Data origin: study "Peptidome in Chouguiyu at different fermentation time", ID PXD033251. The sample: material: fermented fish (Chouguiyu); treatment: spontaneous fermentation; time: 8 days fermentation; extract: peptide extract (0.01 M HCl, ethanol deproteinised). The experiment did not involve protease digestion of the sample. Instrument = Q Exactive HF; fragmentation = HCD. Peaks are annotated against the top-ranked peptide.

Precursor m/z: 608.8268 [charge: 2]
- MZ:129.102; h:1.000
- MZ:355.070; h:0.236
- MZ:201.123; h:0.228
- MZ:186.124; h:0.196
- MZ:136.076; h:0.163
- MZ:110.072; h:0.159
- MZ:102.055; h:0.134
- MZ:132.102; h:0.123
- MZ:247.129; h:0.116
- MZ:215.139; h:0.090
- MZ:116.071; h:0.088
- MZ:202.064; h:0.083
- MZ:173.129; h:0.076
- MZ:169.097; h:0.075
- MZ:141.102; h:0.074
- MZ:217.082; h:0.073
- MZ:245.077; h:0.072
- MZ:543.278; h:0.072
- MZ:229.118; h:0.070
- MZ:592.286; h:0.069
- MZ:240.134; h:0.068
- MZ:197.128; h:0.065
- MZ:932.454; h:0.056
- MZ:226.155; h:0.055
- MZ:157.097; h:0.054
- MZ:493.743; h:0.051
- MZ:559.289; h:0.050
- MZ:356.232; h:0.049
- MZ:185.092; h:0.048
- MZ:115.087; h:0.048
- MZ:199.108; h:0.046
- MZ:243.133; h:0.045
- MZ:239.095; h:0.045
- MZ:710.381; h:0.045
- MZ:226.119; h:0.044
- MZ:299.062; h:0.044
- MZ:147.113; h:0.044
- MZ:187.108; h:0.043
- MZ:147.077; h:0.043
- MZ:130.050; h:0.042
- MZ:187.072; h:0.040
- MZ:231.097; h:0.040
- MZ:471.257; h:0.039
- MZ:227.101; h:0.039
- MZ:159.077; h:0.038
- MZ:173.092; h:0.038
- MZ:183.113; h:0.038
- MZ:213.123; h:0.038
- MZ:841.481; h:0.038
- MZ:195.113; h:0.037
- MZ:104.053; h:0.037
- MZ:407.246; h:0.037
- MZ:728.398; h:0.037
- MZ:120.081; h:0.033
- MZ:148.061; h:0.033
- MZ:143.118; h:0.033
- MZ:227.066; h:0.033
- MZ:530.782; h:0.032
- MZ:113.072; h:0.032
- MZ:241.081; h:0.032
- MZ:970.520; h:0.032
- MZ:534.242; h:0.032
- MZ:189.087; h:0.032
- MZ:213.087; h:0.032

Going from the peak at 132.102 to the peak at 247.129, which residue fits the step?
With a residue mass of 115.027, aspartate (D) matches the gap of 115.027.

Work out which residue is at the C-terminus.
L/I (leucine or isoleucine).

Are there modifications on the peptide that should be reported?
No.

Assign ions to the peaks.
{"imm E": 102.055, "a2": 129.102, "y1": 132.102, "b2": 157.097, "y2-H2O": 229.118, "y2": 247.129, "b4": 356.232, "b5": 471.257, "y9²⁺": 530.782, "b10²⁺": 543.278, "y10²⁺": 559.289, "b7-H2O": 710.381, "b7": 728.398, "b8": 841.481, "y8": 932.454, "b9": 970.520}

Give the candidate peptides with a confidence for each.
{"VGKADKEIEDL": "99%"}

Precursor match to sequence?
The m/z should be 608.8246 in theory, so the error is +3.6 ppm.

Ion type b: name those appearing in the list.
b2, b4, b5, b7, b8, b9 and b10.

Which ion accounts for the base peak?
The peak at m/z 129.102 is a2: the first 2 residues (VG), charge 1+, minus CO.